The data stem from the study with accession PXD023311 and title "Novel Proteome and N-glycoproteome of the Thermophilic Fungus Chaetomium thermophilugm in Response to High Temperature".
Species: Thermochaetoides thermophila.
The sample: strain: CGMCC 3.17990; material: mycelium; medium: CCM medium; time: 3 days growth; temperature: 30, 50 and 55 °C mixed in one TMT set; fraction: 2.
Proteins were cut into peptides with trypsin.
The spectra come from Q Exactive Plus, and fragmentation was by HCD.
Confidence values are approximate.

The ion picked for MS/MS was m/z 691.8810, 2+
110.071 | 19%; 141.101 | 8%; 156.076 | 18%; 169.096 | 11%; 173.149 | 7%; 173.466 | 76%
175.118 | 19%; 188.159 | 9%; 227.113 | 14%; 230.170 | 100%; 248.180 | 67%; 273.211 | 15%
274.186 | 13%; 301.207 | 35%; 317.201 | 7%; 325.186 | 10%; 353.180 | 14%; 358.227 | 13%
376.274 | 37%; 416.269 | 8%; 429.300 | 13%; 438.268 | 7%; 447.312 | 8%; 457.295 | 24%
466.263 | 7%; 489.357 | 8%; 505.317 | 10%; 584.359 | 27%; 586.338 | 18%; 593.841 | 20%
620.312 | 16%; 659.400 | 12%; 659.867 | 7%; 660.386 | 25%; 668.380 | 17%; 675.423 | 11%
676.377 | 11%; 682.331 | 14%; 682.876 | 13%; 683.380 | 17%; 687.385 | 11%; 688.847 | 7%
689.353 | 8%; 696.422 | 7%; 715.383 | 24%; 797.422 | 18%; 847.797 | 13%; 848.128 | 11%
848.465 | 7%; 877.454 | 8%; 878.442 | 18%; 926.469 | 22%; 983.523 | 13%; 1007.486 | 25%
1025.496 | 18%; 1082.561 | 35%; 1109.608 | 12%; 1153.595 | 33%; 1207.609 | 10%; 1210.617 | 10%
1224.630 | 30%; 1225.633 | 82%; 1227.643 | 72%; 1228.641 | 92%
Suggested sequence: [TMT6plex]-AGVEEYEK[TMT6plex], very strong
Mods: a TMT 6/10/11-plex tag on the N-terminus and a TMT 6/10/11-plex tag on K8 | Formula: C56[13C]8H101N11[15N]2O20 | Precursor mass error: -1.5 ppm | Intensity explained: 34% | Cleavages seen: 7 of 7 | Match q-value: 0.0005 | Order not shown by the fragments: none
Interpreted peaks: 230.170: tag ion, 273.211: a1, 301.207: b1, 358.227: b2, 376.274: y1, 429.300: a3, 457.295: b3, 505.317: y2, 586.338: b4, 668.380: y3, 682.876: precursor-H2O²⁺, 683.380: precursor-H2O²⁺ 13C, 687.385: a5, 715.383: b5, 797.422: y4, 878.442: b6, 926.469: y5, 1007.486: b7, 1082.561: y7